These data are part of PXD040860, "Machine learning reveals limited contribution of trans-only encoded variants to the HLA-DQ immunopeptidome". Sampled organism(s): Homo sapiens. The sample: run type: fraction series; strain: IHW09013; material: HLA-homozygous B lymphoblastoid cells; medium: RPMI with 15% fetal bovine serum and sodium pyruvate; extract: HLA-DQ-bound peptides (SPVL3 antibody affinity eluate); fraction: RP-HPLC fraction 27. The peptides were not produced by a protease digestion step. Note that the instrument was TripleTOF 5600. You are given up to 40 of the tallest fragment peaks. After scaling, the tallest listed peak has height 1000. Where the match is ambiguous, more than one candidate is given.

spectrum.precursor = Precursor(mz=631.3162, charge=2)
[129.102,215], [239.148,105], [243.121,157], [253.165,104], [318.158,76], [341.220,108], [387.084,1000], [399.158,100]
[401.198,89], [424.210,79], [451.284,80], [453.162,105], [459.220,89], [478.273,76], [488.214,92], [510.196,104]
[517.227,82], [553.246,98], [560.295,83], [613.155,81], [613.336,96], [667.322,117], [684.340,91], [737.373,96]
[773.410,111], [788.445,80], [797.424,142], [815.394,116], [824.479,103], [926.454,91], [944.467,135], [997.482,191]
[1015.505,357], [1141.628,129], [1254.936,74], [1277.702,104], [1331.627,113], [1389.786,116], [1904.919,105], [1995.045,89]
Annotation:
318.158: y3 +ALD
560.295: y5 +LE
488.214: b6
815.394: b9 +TLL
944.467: b10 +E
1015.505: b11 +A
684.340: b8-H2O
797.424: b9-H2O
926.454: b10-H2O
997.482: b11-H2O
Candidate: GNASGTTLLEALD (90%)
PTMs: none | Theoretical neutral mass: 1260.6198 Da | Error: -1.5 ppm | Cleavages seen: 5 of 12 | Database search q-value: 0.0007